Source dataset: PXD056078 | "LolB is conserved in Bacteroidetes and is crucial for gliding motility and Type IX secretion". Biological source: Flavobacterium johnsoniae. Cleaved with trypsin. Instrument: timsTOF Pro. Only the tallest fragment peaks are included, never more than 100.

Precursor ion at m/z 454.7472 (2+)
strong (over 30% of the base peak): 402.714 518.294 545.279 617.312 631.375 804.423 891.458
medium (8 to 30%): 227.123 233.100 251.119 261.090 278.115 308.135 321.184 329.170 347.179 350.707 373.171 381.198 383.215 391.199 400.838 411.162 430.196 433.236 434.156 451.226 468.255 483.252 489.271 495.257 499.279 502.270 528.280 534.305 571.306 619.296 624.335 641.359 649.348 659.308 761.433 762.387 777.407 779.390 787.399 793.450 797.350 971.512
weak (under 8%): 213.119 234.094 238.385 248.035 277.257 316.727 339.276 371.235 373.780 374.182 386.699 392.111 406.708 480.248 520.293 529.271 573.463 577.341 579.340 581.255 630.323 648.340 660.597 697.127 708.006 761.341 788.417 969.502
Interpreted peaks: b_2-17 at 261.090, b_2 at 278.115, y_3-17 at 373.171, b_3 at 391.199, b_4-17 at 502.270, y_4 at 518.294, b_5-18 at 630.323, y_5 at 631.375, b_5 at 648.340, b_6 at 762.387, y_6-17 at 777.407
Candidate peptides: {"NYIKENK": "80%"}